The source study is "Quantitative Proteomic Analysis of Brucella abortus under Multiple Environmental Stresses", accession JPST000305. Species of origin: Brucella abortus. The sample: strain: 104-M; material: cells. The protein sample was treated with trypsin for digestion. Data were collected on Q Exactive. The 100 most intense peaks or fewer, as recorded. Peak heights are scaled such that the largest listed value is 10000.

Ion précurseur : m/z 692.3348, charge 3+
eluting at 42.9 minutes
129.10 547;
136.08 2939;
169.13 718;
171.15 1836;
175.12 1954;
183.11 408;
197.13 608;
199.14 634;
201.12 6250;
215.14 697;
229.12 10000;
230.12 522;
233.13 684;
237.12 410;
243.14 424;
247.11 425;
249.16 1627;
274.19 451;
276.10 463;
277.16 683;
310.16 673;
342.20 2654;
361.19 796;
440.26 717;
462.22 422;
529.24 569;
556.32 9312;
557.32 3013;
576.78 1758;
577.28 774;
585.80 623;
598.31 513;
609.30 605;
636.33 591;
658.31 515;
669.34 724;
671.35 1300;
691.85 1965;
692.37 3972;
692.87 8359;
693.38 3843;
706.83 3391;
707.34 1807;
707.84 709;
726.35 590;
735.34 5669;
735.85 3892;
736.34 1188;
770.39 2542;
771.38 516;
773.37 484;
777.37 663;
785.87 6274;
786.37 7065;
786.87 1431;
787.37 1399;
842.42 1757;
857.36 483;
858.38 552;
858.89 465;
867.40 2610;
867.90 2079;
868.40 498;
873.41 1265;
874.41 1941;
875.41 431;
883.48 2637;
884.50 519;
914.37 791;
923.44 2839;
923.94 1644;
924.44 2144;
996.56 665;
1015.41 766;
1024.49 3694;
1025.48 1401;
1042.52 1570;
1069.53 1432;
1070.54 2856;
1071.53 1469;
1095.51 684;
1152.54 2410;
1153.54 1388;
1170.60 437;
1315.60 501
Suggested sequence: VELYTGPYGATHDDPAAAAR
Estimated confidence: 0.99
Also possible: nothing close
Calculated monoisotopic mass: 2073.9756 Da
Precursor mass error: +3.4 ppm
Explained intensity: 63%
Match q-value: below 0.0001
Measured neutral mass: 2073.983 Da
Annotation:
  136.08 imm Y
  175.12 y1
  201.12 a2
  215.14 internal-EL-28
  229.12 b2
  230.12 b2 isotope
  243.14 internal-EL
  249.16 internal-LY-28
  277.16 internal-LY
  342.20 b3
  462.22 y9^2
  556.32 y6
  557.32 y6 isotope
  576.78 y12^2
  577.28 y12^2 isotope
  658.31 y13^2
  671.35 y7
  706.83 y14^2
  707.34 y14^2 isotope
  707.84 y14^2 2nd isotope
  726.35 y15-18^2
  735.34 y15^2
  735.85 y15^2 isotope
  736.34 y15^2 2nd isotope
  777.37 y16-17^2
  785.87 y16^2
  786.37 y8
  787.37 y8 isotope
  858.38 y17-18^2
  858.89 y17-18^2 isotope
  867.40 y17^2
  867.90 y17^2 isotope
  868.40 y17^2 2nd isotope
  923.44 b8
  924.44 b8 isotope
  1024.49 y10
  1025.48 y10 isotope
  1095.51 y11
  1152.54 b11
  1153.54 b11 isotope
  1315.60 y13